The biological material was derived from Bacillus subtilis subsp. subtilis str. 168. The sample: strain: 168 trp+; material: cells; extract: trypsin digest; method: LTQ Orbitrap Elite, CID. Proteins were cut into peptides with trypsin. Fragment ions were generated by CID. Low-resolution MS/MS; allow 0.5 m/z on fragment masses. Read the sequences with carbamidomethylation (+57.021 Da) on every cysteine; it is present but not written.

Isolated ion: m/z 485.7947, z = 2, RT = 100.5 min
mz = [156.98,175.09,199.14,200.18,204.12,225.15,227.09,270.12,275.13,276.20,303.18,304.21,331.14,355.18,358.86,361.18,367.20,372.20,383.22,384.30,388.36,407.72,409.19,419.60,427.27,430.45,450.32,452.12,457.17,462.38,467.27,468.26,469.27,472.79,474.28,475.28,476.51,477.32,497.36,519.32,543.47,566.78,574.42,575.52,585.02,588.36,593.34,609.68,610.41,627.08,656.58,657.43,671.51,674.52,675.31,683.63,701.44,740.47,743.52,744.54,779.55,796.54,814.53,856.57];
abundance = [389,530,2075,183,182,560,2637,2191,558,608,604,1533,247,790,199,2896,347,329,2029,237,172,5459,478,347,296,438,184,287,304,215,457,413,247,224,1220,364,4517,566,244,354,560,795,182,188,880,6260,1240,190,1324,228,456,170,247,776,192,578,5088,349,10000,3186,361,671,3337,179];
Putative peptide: GVLINLWR
Probability correct: 99%
Mods: none | Chemical formula: C46H75N13O10 | Calculated monoisotopic mass: 969.5760 Da | Intensity explained: 51% | Bonds covered: 6 of 7 | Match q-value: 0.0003 | Organism: Bacillus subtilis | Observed mass: 969.575 Da | Order not shown by the fragments: G1-V2
Ions assigned: 175.09 (y1); 270.12 (b3); 361.18 (y2); 383.22 (b4); 384.30 (b4 M+1); 407.72 (y6++); 474.28 (y3); 475.28 (y3 M+1); 476.51 (p-H2O++); 497.36 (b5); 588.36 (y4); 593.34 (b6-NH3); 610.41 (b6); 701.44 (y5); 779.55 (b7-NH3); 814.53 (y6)